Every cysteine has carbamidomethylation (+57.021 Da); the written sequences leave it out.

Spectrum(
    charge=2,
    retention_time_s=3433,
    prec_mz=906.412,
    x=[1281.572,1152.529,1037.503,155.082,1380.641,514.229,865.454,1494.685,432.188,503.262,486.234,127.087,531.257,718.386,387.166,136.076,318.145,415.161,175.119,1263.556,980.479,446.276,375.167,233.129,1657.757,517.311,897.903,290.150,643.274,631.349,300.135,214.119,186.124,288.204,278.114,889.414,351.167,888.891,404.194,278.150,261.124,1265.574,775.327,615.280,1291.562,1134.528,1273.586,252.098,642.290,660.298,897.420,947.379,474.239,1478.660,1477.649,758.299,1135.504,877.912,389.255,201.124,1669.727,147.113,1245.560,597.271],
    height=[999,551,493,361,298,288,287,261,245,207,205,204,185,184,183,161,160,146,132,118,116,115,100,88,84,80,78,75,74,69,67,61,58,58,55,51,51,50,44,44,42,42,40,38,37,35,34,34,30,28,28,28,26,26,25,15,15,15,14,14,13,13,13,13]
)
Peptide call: GPYNVEDGDFSNAGTIR (95%)
Mods: none
Bonds covered: 16 of 16
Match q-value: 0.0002
Measured neutral mass: 1810.809 Da
Peak labels: 127.087 -> a2+, 136.076 -> imm. Y, 155.082 -> b2+, 175.119 -> y1+, 186.124 -> NV-CO internal, 214.119 -> NV internal, 233.129 -> PY-CO internal, 261.124 -> PY internal, 278.114 -> YN internal, 288.204 -> y2+, 290.150 -> a3+, 300.135 -> b3-H2O+, 318.145 -> b3+, 375.167 -> PYN internal, 389.255 -> y3+, 404.194 -> a4+, 415.161 -> b4-NH3+, 432.188 -> b4+, 446.276 -> y4+, 474.239 -> PYNV internal, 503.262 -> a5+, 514.229 -> b5-NH3+, 517.311 -> y5+, 531.257 -> b5+, 631.349 -> y6+, 642.290 -> b6-H2O+, 643.274 -> b6-NH3+, 660.298 -> b6+, 718.386 -> y7+, 758.299 -> b7-NH3+, 775.327 -> b7+, 865.454 -> y8+, 877.912 -> y16++, 897.903 -> p-NH3++, 947.379 -> b9+, 980.479 -> y9+, 1037.503 -> y10+, 1134.528 -> y11-H2O+, 1135.504 -> y11-NH3+, 1152.529 -> y11+, 1263.556 -> y12-H2O+, 1281.572 -> y12+, 1380.641 -> y13+, 1477.649 -> y14-NH3+, 1478.660 -> y14-NH3+ isotope, 1494.685 -> y14+, 1657.757 -> y15+

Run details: Source species: Methylocystis hydrogenophila. Sample conditions: strain: SC2; material: cells. Cleavage enzyme: trypsin. These spectra were measured on Q Exactive.